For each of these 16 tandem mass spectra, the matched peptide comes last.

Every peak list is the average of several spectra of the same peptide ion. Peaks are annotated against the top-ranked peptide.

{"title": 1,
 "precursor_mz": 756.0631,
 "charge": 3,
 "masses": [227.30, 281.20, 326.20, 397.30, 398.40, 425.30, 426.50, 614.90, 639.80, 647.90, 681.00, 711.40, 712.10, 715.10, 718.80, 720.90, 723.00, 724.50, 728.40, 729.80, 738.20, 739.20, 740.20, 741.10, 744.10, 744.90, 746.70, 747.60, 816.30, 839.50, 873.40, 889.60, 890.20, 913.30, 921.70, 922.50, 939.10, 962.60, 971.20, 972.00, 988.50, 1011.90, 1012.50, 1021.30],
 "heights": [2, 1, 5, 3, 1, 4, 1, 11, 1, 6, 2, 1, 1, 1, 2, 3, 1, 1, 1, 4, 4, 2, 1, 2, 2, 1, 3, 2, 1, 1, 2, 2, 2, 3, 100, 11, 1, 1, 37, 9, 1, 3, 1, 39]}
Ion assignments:
* 921.70 = y16++
* 971.20 = y17++
* 647.90 = y17+++
* 681.00 = y18+++
* 227.30 = b2
* 326.20 = b3
* 425.30 = b4
* 397.30 = a4
Candidate sequences:
1) LLVVPNESLM(ox)DNHQVELATK (90%)
Source protein: UDP-N-acetylglucosamine transferase subunit alg13 (alg13, O14190); Taxon: Schizosaccharomyces pombe; Residues whose order the peaks leave open: P5-K20

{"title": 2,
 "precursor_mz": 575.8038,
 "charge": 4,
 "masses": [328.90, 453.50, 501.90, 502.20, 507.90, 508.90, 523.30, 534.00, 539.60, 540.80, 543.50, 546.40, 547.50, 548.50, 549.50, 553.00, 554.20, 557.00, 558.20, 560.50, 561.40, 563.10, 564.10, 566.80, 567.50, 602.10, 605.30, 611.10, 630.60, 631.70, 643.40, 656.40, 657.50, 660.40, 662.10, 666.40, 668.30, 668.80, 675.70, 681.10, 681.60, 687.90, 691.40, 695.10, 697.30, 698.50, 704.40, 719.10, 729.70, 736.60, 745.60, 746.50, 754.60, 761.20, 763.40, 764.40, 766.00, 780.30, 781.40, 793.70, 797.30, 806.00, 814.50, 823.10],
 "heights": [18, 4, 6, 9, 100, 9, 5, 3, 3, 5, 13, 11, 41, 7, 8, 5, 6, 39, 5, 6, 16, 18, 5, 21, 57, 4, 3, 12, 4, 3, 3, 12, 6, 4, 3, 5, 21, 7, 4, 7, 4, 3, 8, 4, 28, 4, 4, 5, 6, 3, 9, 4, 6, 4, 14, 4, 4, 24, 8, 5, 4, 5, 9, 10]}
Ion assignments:
* 656.40 = y5
* 328.90 = y5++
* 546.40 = y9++
* 611.10 = y10++
* 507.90 = y12+++
* 668.30 = y16+++
* 780.30 = b7
* 823.10 = b14++
* 763.40 = b7-NH3
* 745.60 = b13-H2O++
* 697.30 = b12++ or y17+++
* 657.50 = y5 M+1
* 764.40 = b7-NH3 M+1
* 781.40 = b7 M+1
Candidate sequences:
1) NPSLRPDYHELANHPWLLK (99%)
Source protein: Protein kinase wis1 (wis1, P33886); Taxon: Schizosaccharomyces pombe; Residues whose order the peaks leave open: N1-S3, L4-D7, Y8-H9, L11-H14, P15-K19

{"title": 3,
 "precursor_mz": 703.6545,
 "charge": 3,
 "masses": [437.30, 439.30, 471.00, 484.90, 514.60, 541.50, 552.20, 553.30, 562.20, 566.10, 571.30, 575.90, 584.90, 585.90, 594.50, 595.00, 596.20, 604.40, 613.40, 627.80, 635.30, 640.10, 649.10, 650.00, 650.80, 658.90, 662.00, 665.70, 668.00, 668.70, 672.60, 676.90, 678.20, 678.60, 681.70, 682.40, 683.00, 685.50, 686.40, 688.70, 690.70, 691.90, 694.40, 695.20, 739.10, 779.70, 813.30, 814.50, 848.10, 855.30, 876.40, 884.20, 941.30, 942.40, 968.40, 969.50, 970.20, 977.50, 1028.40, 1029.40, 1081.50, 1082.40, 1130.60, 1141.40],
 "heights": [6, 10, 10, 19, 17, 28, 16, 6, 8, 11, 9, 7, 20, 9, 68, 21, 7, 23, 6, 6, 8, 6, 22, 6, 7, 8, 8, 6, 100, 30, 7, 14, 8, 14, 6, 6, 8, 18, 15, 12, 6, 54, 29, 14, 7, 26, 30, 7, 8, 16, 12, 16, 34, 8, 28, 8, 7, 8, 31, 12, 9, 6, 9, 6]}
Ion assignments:
* 437.30 = y3
* 552.20 = y4
* 813.30 = y6
* 884.20 = y7
* 941.30 = y8
* 1028.40 = y9
* 514.60 = y9++
* 1141.40 = y10
* 571.30 = y10++
* 627.80 = y11++
* 855.30 = b8
* 968.40 = b9
* 484.90 = b9++
* 1081.50 = b10
* 541.50 = b10++
* 584.90 = b11++
* 613.40 = b12++
* 649.10 = b13++
* 562.20 = y10-H2O++
* 575.90 = b11-H2O++
* 604.40 = b12-H2O++
* 553.30 = y4 M+1
* 942.40 = y8 M+1
* 969.50 = b9 M+1
* 1029.40 = y9 M+1
* 1082.40 = b10 M+1
Candidate sequences:
1) NPNAAQVC(cam)ILSGANM(ox)DFDR (99%)
Source protein: Threonine dehydratase, mitochondrial (SPBC1677.03c, O94634); Taxon: Schizosaccharomyces pombe; Residues whose order the peaks leave open: N1-C8, N14-M15, F17-R19

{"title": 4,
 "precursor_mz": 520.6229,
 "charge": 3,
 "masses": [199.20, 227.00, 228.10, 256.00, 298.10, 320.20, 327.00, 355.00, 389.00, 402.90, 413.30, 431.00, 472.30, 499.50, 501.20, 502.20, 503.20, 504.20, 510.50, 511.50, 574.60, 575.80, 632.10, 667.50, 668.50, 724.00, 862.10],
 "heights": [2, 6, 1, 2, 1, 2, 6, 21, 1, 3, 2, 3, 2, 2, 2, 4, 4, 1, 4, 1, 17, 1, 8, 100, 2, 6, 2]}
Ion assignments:
* 472.30 = y4
* 574.60 = y10++
* 632.10 = y11++
* 667.50 = y12++
* 724.00 = y13++
* 227.00 = b2
* 510.50 = b5
* 431.00 = b8++
* 199.20 = a2
* 511.50 = b5 M+1
Candidate sequences:
1) LLADPNVHIDPTVR (99%)
Source protein: NADH dehydrogenase [ubiquinone] 1 alpha subcomplex subunit 4 homolog (SPCC417.16, G2TRT6); Taxon: Schizosaccharomyces pombe; Residues whose order the peaks leave open: N6-H8, I9-D10, P11-R14

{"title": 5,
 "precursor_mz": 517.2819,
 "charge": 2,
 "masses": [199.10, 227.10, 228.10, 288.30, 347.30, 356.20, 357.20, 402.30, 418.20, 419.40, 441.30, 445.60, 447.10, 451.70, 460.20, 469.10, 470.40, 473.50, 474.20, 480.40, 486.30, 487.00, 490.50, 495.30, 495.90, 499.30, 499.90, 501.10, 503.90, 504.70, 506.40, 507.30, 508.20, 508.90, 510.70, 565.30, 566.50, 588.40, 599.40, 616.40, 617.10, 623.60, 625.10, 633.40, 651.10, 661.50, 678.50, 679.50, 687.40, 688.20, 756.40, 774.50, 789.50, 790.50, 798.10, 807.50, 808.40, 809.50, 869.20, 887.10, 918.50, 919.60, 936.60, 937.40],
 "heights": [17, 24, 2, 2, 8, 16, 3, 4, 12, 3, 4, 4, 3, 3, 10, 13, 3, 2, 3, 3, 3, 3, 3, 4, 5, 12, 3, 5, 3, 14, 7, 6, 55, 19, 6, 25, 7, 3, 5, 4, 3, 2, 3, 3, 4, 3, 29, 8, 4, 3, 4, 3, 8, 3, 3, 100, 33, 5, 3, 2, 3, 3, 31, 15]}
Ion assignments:
* 347.30 = y3
* 418.20 = y4
* 565.30 = y5
* 678.50 = y6
* 807.50 = y7
* 936.60 = y8
* 227.10 = b2
* 356.20 = b3
* 616.40 = b5
* 687.40 = b6
* 774.50 = b7
* 661.50 = y6-NH3
* 789.50 = y7-H2O
* 918.50 = y8-H2O
* 756.40 = b7-H2O
* 199.10 = a2
* 441.30 = a4
* 469.10 = y8++ or b4
* 508.20 = precursor-H2O++
* 357.20 = b3 M+1
* 419.40 = y4 M+1
* 679.50 = y6 M+1
* 808.40 = y7 M+1
* 937.40 = y8 M+1
Candidate sequences:
1) PEELFASLK (99%)
Source protein: Ribosome-associated protein oga1 (oga1, O42914); Taxon: Schizosaccharomyces pombe; Residues whose order the peaks leave open: L8-K9

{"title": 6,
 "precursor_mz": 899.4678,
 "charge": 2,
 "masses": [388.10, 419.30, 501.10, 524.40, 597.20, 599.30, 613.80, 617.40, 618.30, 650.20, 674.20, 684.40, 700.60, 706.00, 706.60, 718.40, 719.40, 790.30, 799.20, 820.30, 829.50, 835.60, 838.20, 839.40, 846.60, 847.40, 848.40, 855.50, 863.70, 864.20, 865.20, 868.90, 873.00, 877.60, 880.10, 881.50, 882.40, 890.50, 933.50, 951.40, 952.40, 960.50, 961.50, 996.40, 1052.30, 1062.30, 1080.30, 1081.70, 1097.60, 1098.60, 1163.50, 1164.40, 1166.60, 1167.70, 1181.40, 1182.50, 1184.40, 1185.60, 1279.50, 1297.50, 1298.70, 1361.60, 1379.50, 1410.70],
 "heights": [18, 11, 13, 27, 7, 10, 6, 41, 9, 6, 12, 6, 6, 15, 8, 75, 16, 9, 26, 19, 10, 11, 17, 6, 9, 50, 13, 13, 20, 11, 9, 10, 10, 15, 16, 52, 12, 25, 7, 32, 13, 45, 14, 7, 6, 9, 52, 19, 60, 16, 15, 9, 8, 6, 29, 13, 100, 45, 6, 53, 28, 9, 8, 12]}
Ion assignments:
* 419.30 = y3
* 617.40 = y5
* 718.40 = y6
* 847.40 = y7
* 960.50 = y8
* 1097.60 = y9
* 1184.40 = y10
* 1297.50 = y11
* 1410.70 = y12
* 706.00 = y12++
* 799.20 = y13++
* 388.10 = b3
* 501.10 = b4
* 838.20 = b7
* 951.40 = b8
* 1080.30 = b9
* 1181.40 = b10
* 1379.50 = b12
* 599.30 = y5-H2O
* 1166.60 = y10-H2O
* 1279.50 = y11-H2O
* 597.20 = b5-NH3
* 684.40 = b6-NH3
* 820.30 = b7-H2O
* 933.50 = b8-H2O
* 1163.50 = b10-H2O
* 1361.60 = b12-H2O
* 890.50 = precursor-H2O++
* 618.30 = y5 M+1
* 719.40 = y6 M+1
* 848.40 = y7 M+1
* 952.40 = b8 M+1
* 961.50 = y8 M+1
* 1098.60 = y9 M+1
* 1164.40 = b10-H2O M+1
* 1167.70 = y10-H2O M+1
* 1182.50 = b10 M+1
* 1185.60 = y10 M+1
* 1298.70 = y11 M+1
Candidate sequences:
1) SNWILSHLETPTPFR (99%)
Source protein: 2-oxoglutarate dehydrogenase, mitochondrial (kgd1, O74378); Taxon: Schizosaccharomyces pombe; Residues whose order the peaks leave open: S1-N2, P11-T12, P13-R15

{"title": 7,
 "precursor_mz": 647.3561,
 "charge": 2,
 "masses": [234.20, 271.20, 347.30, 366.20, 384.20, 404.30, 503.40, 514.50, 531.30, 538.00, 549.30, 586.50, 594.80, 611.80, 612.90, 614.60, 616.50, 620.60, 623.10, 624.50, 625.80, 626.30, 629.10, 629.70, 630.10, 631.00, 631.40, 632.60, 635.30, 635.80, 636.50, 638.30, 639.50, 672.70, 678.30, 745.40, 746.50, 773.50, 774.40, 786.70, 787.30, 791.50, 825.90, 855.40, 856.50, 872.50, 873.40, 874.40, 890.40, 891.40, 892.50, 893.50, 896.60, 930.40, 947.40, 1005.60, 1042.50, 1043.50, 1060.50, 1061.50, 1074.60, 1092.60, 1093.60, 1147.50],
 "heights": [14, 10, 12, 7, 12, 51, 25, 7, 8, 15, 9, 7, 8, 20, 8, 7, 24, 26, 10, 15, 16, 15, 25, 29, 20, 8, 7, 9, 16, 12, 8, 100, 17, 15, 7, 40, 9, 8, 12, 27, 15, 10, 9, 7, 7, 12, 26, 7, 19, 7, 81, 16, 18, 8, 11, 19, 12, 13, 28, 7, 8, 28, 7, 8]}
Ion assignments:
* 234.20 = y2
* 347.30 = y3
* 404.30 = y4
* 616.50 = y6
* 745.40 = y7
* 892.50 = y8
* 1005.60 = y9
* 1092.60 = y10
* 549.30 = b5
* 678.30 = b6
* 791.50 = b7
* 890.40 = b8
* 947.40 = b9
* 1060.50 = b10
* 1147.50 = b11
* 1074.60 = y10-H2O
* 384.20 = b4-H2O
* 531.30 = b5-H2O
* 773.50 = b7-H2O
* 774.40 = b7-NH3
* 872.50 = b8-H2O
* 873.40 = b8-NH3
* 930.40 = b9-NH3
* 1042.50 = b10-H2O
* 1043.50 = b10-NH3
* 503.40 = y5 or y9++
* 638.30 = precursor-H2O++
* 746.50 = y7 M+1
* 891.40 = b8 M+1
* 893.50 = y8 M+1
* 1061.50 = b10 M+1
* 1093.60 = y10 M+1
Candidate sequences:
1) SNSLFELVGLSK (99%)
Source protein: COPII coat assembly protein sec16 (sec16, O14029); Taxon: Schizosaccharomyces pombe; Residues whose order the peaks leave open: S1-N2

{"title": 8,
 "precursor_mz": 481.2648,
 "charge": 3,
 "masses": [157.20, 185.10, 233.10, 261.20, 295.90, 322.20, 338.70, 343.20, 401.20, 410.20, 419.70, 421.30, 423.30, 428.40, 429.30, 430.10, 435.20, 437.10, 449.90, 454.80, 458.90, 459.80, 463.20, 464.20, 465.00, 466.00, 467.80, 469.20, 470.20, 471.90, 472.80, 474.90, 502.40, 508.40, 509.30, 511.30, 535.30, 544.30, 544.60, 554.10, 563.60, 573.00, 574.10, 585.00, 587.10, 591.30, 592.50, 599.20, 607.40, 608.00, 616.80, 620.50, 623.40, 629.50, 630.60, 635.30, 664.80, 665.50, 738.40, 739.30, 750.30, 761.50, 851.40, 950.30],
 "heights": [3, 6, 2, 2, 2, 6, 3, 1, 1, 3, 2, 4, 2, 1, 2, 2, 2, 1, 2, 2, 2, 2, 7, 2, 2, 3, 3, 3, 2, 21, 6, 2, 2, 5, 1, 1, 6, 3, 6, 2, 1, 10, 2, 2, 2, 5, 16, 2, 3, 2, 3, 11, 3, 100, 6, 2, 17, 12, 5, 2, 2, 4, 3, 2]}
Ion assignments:
* 322.20 = y2
* 421.30 = y3
* 508.40 = y4
* 623.40 = y5
* 738.40 = y6
* 851.40 = y7
* 544.30 = y9++
* 573.00 = y10++
* 629.50 = y11++
* 664.80 = y12++
* 185.10 = b2
* 591.30 = b6
* 410.20 = b8++
* 467.80 = b9++
* 620.50 = y11-H2O++
* 509.30 = y4 M+1
* 739.30 = y6 M+1
Candidate sequences:
1) LAIGHVLDDSVFR (99%)
Source protein: MAP kinase kinase kinase wis4 (wis4, O14299); Taxon: Schizosaccharomyces pombe; Residues whose order the peaks leave open: H5-V6, F12-R13

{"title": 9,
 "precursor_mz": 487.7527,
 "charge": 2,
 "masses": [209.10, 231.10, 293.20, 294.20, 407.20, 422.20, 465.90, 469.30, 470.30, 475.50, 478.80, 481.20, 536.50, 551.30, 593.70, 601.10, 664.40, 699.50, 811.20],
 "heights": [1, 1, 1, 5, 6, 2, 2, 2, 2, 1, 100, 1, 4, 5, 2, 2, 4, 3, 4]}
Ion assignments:
* 294.20 = y2
* 407.20 = y3
* 536.50 = y4
* 699.50 = y5
* 551.30 = b4-NH3
* 664.40 = b5-NH3
* 478.80 = precursor-H2O++
Candidate sequences:
1) QFYELFK (99%)
Source protein: SAGA complex/transcription factor TFIID complex subunit Taf5 (taf5, O13282); Taxon: Schizosaccharomyces pombe; Residues whose order the peaks leave open: Q1-F2, F6-K7

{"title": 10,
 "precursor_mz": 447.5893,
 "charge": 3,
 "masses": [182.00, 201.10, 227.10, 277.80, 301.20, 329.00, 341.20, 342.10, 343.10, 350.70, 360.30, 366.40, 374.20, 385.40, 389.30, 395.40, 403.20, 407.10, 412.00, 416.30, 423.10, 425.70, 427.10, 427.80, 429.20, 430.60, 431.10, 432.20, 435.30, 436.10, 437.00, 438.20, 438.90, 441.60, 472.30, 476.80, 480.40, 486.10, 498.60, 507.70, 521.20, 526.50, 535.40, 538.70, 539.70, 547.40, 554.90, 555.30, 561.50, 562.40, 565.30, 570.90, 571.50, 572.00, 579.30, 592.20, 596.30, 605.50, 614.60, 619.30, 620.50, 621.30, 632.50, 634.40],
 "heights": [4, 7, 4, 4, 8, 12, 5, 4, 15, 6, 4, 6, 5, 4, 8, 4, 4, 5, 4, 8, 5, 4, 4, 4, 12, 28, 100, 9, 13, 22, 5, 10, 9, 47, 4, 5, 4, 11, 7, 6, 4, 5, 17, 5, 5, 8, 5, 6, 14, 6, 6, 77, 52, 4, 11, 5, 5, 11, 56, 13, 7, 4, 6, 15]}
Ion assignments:
* 555.30 = y5
* 435.30 = y8++
* 486.10 = y9++
* 535.40 = y10++
* 570.90 = y11++
* 614.60 = y12++
* 201.10 = b2
* 472.30 = b5
* 547.40 = b11++
* 605.50 = y12-H2O++
Candidate sequences:
1) ISAVTSNLLGHTK (99%)
Source protein: Uncharacterized protein C962.01 (SPCC962.01, O14065); Taxon: Schizosaccharomyces pombe; Residues whose order the peaks leave open: S6-L8, L9-H11, T12-K13

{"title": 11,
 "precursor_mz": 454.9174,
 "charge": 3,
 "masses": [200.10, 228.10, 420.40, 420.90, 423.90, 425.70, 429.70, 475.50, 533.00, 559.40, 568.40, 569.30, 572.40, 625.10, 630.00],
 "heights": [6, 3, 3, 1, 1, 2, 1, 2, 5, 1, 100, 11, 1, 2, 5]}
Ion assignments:
* 425.70 = y7++
* 533.00 = y9++
* 568.40 = y10++
* 228.10 = b2
* 200.10 = a2
Candidate sequences:
1) NIADVVRDLGYK (90%)
Source protein: Signal recognition particle sec65 subunit (sec65, O94407); Taxon: Schizosaccharomyces pombe; Residues whose order the peaks leave open: N1-I2, D4-V5, V6-K12

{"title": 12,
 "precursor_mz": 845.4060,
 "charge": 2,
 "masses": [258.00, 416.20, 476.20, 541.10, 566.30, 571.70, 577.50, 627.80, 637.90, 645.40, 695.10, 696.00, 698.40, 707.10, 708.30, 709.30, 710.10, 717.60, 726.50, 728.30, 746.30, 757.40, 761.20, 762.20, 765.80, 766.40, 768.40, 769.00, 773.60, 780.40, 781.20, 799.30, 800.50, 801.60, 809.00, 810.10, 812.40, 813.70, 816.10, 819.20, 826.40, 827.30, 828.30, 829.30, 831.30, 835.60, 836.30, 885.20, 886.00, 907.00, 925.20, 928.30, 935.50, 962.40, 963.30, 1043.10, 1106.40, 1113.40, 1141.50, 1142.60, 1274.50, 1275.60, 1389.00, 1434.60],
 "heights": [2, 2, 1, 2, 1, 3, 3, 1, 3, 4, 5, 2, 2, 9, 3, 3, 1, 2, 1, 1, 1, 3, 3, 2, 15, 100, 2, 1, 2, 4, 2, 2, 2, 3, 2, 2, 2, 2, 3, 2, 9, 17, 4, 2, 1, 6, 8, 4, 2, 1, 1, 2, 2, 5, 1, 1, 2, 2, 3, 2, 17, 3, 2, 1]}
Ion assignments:
* 577.50 = y5
* 1106.40 = y11
* 1274.50 = y13
* 637.90 = y13++
* 766.40 = y15++
* 1113.40 = b12
* 757.40 = y15-H2O++
* 826.40 = a9
* 1275.60 = y13 M+1
Candidate sequences:
1) SAPC(cam)PAGNVAGMTTSLR (99%)
Source protein: GTPase grn1 (grn1, O74791); Taxon: Schizosaccharomyces pombe; Residues whose order the peaks leave open: S1-A2, P3-C4, P5-A6, G7-M12, T13-R17

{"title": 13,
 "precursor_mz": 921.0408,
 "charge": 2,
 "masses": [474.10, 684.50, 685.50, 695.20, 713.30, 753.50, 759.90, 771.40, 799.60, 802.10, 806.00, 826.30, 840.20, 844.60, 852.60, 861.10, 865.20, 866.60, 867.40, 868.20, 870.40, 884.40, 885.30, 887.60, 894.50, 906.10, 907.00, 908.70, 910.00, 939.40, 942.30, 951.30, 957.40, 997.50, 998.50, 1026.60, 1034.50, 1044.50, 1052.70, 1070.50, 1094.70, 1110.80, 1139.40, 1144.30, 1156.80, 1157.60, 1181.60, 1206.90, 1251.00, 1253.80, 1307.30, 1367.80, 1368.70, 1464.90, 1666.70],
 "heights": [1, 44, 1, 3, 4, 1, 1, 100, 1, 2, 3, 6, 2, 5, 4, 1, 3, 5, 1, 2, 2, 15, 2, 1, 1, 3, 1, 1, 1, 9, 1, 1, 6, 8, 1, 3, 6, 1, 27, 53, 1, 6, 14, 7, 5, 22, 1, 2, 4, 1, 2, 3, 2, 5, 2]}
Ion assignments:
* 684.50 = y6
* 771.40 = y7
* 884.40 = y8
* 997.50 = y9
* 1110.80 = y10
* 844.60 = b9
* 957.40 = b10
* 1070.50 = b11
* 1157.60 = b12
* 1367.80 = b14
* 866.60 = y8-H2O
* 713.30 = b8-H2O
* 826.30 = b9-H2O
* 939.40 = b10-H2O
* 1052.70 = b11-H2O
* 1139.40 = b12-H2O
* 1464.90 = b15-H2O
* 685.50 = y6 M+1
* 885.30 = y8 M+1
* 998.50 = y9 M+1
* 1368.70 = b14 M+1
Candidate sequences:
1) SITSAISALILSPLDIAR (90%)
Source protein: Mitochondrial fusion and transport protein ugo1 (ugo1, Q9UTF8); Taxon: Schizosaccharomyces pombe; Residues whose order the peaks leave open: S1-A8, P13-L14, D15-R18

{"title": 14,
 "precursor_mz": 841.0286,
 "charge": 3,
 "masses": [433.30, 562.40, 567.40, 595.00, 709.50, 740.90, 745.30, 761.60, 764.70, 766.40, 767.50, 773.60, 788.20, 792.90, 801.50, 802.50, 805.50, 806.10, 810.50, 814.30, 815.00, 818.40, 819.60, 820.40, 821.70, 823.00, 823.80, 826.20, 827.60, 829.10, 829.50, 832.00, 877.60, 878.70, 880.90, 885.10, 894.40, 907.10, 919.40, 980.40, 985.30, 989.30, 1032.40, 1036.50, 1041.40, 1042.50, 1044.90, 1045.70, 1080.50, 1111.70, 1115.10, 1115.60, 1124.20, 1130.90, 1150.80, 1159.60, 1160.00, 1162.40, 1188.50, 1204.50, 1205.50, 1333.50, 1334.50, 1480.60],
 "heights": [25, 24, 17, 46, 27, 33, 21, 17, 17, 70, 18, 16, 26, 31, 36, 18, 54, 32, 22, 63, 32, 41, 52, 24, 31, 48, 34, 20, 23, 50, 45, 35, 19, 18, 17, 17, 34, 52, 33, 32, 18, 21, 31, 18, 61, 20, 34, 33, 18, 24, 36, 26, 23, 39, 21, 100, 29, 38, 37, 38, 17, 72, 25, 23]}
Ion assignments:
* 433.30 = y5
* 562.40 = y6
* 766.40 = y8
* 894.40 = y9
* 1188.50 = y11
* 595.00 = y11++
* 567.40 = b5
* 1204.50 = b10
* 1333.50 = b11
* 814.30 = b13++
* 907.10 = b15++
* 980.40 = b16++
* 1044.90 = b17++
* 1124.20 = b19++
* 1159.60 = b20++
* 805.50 = b13-H2O++
* 1115.10 = b19-H2O++
* 740.90 = y13++ or b12++
* 1041.40 = y10 or b9
* 1480.60 = y13 or b12
* 767.50 = y8 M+1
* 1205.50 = b10 M+1
* 1334.50 = b11 M+1
Candidate sequences:
1) NPIELDDEDYEFM(ox)QGFESAAGK (90%)
Source protein: Probable mannosyl-oligosaccharide glucosidase (SPAC6G10.09, O14255); Taxon: Schizosaccharomyces pombe; Residues whose order the peaks leave open: N1-L5, D6-Y10, F12-M13, S18-A19, G21-K22

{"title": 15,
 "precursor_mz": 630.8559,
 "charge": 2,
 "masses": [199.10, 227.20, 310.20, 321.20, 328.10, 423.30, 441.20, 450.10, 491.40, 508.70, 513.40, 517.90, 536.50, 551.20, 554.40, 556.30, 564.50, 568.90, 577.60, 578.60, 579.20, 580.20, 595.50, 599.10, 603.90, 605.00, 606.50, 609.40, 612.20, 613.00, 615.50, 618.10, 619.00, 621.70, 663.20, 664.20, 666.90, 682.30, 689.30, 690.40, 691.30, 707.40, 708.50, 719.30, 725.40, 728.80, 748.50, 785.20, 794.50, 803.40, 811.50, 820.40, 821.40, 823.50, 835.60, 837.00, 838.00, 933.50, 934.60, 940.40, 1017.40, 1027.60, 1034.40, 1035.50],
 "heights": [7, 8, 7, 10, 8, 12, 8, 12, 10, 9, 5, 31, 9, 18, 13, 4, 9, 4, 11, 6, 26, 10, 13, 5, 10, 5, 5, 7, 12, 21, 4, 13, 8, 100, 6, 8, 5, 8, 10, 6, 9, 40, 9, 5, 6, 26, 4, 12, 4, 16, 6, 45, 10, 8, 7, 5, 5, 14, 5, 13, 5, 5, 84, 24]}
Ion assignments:
* 321.20 = y3
* 450.10 = y4
* 579.20 = y5
* 707.40 = y6
* 820.40 = y7
* 933.50 = y8
* 1034.40 = y9
* 517.90 = y9++
* 227.20 = b2
* 328.10 = b3
* 441.20 = b4
* 554.40 = b5
* 682.30 = b6
* 811.50 = b7
* 940.40 = b8
* 1027.60 = b9
* 689.30 = y6-H2O
* 803.40 = y7-NH3
* 310.20 = b3-H2O
* 423.30 = b4-H2O
* 536.50 = b5-H2O
* 794.50 = b7-NH3
* 199.10 = a2
* 621.70 = precursor-H2O++
* 580.20 = y5 M+1
* 708.50 = y6 M+1
* 821.40 = y7 M+1
* 934.60 = y8 M+1
* 1035.50 = y9 M+1
Candidate sequences:
1) LITLLQEESSK (99%)
Source protein: Transcriptional repressor tup12 (tup12, Q9UUG8); Taxon: Schizosaccharomyces pombe; Residues whose order the peaks leave open: S10-K11

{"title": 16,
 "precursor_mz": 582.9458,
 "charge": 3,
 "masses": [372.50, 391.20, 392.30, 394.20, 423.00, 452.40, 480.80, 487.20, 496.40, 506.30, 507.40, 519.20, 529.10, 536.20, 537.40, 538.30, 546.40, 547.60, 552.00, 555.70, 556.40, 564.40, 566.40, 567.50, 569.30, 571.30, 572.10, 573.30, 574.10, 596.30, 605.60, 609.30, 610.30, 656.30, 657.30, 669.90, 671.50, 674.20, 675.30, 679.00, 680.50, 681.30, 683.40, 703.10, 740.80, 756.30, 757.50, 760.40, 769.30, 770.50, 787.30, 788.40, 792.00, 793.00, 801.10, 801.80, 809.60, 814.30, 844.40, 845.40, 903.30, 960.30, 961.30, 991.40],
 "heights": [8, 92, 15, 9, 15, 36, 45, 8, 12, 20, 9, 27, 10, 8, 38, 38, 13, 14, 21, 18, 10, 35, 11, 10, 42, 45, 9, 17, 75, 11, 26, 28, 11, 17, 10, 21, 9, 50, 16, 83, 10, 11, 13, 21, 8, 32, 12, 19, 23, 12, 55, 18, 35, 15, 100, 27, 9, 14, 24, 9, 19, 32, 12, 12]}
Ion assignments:
* 391.20 = y3
* 609.30 = y5
* 756.30 = y6
* 903.30 = y7
* 452.40 = y7++
* 960.30 = y8
* 480.80 = y8++
* 537.40 = y9++
* 703.10 = y12++
* 760.40 = y13++
* 674.20 = b6
* 787.30 = b7
* 394.20 = b7++
* 844.40 = b8
* 991.40 = b9
* 496.40 = b9++
* 679.00 = b12++
* 801.10 = b14++
* 656.30 = b6-H2O
* 792.00 = b14-H2O++
* 392.30 = y3 M+1
* 610.30 = y5 M+1
* 675.30 = b6 M+1
* 788.40 = b7 M+1
* 845.40 = b8 M+1
* 961.30 = y8 M+1
Candidate sequences:
1) QVDPSFLGFM(ox)AM(ox)PFK (99%)
Source protein: Carbamoyl phosphate synthase arginine-specific large chain, mitochondrial (arg4, O94313); Taxon: Schizosaccharomyces pombe; Residues whose order the peaks leave open: Q1-V2, P4-F6, A11-M12, P13-F14

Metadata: Sample species: Schizosaccharomyces pombe. Fragmentation | CID. The fragment scans are low resolution (about ±0.5 m/z).